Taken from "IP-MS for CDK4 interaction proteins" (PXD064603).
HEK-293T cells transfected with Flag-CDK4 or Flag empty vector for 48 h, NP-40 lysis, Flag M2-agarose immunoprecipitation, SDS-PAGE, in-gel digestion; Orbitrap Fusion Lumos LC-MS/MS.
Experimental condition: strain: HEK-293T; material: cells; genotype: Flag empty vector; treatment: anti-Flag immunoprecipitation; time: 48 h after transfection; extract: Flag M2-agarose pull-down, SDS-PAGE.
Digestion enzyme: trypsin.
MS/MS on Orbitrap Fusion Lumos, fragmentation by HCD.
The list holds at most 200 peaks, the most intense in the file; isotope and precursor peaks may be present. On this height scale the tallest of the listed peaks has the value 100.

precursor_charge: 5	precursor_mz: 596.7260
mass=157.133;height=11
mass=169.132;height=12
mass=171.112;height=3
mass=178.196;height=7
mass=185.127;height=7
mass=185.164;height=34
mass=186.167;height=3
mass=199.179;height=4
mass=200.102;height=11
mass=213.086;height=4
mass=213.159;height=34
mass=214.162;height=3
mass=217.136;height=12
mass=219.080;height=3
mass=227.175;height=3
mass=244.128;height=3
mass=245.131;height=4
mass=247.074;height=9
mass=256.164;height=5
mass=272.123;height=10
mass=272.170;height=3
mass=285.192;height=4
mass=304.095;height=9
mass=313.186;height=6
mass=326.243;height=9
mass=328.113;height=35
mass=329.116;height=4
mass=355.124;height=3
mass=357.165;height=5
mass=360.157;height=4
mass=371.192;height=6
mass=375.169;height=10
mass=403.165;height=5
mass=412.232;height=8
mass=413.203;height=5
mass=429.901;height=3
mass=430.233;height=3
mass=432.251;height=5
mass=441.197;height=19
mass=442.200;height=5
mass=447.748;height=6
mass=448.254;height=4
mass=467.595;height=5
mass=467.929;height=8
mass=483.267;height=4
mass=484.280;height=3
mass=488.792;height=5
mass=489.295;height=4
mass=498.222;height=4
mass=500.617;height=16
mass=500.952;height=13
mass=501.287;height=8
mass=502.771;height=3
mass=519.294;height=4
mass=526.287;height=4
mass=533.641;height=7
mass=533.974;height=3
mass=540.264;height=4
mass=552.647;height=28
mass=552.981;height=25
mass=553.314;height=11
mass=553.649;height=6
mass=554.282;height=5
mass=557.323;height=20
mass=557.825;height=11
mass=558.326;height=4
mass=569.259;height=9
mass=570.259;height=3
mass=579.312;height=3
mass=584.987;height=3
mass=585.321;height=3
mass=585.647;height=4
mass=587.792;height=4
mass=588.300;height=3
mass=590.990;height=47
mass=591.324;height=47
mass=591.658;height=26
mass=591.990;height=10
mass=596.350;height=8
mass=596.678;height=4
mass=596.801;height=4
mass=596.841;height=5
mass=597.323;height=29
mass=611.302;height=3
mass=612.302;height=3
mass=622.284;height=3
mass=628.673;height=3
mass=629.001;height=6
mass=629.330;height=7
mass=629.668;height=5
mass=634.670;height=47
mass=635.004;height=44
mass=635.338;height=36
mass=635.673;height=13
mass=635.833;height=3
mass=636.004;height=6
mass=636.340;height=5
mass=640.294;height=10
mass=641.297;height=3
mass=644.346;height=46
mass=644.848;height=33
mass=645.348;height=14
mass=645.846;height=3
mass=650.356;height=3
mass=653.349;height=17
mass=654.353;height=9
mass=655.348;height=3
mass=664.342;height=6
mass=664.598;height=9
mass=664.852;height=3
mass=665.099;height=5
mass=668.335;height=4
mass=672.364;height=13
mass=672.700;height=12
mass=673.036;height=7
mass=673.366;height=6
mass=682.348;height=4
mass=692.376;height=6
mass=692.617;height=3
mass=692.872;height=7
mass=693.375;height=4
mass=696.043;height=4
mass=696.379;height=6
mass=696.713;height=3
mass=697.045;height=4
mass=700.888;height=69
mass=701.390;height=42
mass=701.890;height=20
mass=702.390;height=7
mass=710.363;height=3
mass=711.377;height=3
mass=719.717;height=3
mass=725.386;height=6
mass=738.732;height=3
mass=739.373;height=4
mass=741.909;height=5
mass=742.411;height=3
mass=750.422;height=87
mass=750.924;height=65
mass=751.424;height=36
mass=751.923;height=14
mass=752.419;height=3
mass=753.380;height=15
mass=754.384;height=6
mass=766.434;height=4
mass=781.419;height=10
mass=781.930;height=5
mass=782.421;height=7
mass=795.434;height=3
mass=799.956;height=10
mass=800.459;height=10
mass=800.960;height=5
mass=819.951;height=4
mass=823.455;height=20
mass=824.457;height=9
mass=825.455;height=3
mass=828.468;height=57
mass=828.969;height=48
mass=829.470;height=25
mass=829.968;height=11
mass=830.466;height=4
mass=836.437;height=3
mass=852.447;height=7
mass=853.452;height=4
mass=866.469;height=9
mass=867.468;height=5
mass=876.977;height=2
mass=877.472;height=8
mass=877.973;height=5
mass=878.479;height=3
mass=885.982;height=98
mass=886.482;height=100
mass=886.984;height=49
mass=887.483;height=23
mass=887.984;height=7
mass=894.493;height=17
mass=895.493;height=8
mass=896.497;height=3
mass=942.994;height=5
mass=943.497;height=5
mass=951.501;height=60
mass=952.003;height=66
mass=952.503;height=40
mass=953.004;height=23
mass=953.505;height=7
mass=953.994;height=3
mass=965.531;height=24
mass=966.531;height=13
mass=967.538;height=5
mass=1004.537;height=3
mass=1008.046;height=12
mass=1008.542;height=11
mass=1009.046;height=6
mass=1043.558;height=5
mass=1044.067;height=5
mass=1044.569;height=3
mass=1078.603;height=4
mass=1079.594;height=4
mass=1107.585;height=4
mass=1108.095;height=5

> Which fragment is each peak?
272.170	y2 +PR
432.251	y7^2
488.792	y8^2 +L
557.323	y9^2 +H
644.346	y10^2 +C[Propionamide]
429.901	y10^3
700.888	y11^2 +L
467.595	y11^3
750.422	y12^2 +V
500.617	y12^3
799.956	y13^2 +V
533.641	y13^3
828.468	y14^2 +G
552.647	y14^3
885.982	y15^2 +D
590.990	y15^3
951.501	y16^2 +M
634.670	y16^3
1008.046	y17^2 +L
672.364	y17^3
1043.558	y18^2 +A
696.043	y18^3
719.717	y19^3 +A
1107.585	y20^2 +G
738.732	y20^3
213.159	b2 +VI
326.243	b3 +L
653.349	b6 +PDD
766.434	b7 +I
823.455	b8 +G
894.493	b9 +A
965.531	b10 +A
692.376	y11-17^2
741.909	y12-17^2
819.951	y14-17^2
876.977	y15-18^2
877.472	y15-17^2
942.994	y16-17^2
185.164	a2
157.133	int(AL-28)
171.112	int(IG)
185.127	int(AL)
199.179	int(IL-28)
200.102	int(GAA)
213.086	int(PD)
217.136	int(LM-28)
219.080	int(MD-28)
227.175	int(IL)
245.131	int(LM)
247.074	int(MD)
256.164	int(AAL)
272.123	int(DGV)
304.095	int(MDG)
313.186	int(IGAA)
328.113	int(PDD)
360.157	int(LMD)
371.192	int(DGVV)
403.165	int(MDGV)
441.197	int(LPDD)
498.222	int(PDDIG)
569.259	int(PDDIGA)
186.167	a2 isotope
214.162	b2 isotope
329.116	int(PDD) isotope
430.233	y10^3 isotope
442.200	int(LPDD) isotope
467.929	y11^3 isotope
489.295	y8^2 isotope
500.952	y12^3 isotope
501.287	y12^3 2nd isotope
533.974	y13^3 isotope
552.981	y14^3 isotope
553.314	y14^3 2nd isotope
553.649	y14^3 3rd isotope
557.825	y9^2 isotope
558.326	y9^2 2nd isotope
570.259	int(PDDIGA) isotope
591.324	y15^3 isotope
591.658	y15^3 2nd isotope
591.990	y15^3 3rd isotope
635.004	y16^3 isotope
635.338	y16^3 2nd isotope
635.673	y16^3 3rd isotope
644.848	y10^2 isotope
645.348	y10^2 2nd isotope
645.846	y10^2 3rd isotope
654.353	b6 isotope
672.700	y17^3 isotope
673.036	y17^3 2nd isotope
673.366	y17^3 3rd isotope
692.872	y11-17^2 isotope
693.375	y11-17^2 2nd isotope
696.379	y18^3 isotope
696.713	y18^3 2nd isotope
697.045	y18^3 3rd isotope
701.390	y11^2 isotope
701.890	y11^2 2nd isotope
702.390	y11^2 3rd isotope
742.411	y12-17^2 isotope
750.924	y12^2 isotope
751.424	y12^2 2nd isotope
751.923	y12^2 3rd isotope
800.459	y13^2 isotope
800.960	y13^2 2nd isotope
824.457	b8 isotope
825.455	b8 2nd isotope
828.969	y14^2 isotope
829.470	y14^2 2nd isotope
829.968	y14^2 3rd isotope
877.973	y15-17^2 isotope
878.479	y15-17^2 2nd isotope
886.482	y15^2 isotope
886.984	y15^2 2nd isotope
887.483	y15^2 3rd isotope
895.493	b9 isotope
896.497	b9 2nd isotope
943.497	y16-17^2 isotope
952.003	y16^2 isotope
952.503	y16^2 2nd isotope
953.004	y16^2 3rd isotope
966.531	b10 isotope
967.538	b10 2nd isotope
1008.542	y17^2 isotope
1009.046	y17^2 2nd isotope
1044.067	y18^2 isotope
1044.569	y18^2 2nd isotope
1108.095	y20^2 isotope

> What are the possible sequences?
{"VILPDDIGAALMDGVVLC[Propionamide]HLANHIRPR": 0.90}

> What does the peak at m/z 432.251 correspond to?
For m/z 432.251, the assignment is y7^2: the last 7 residues (ANHIRPR), charge 2+.

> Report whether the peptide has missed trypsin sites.
No site was missed.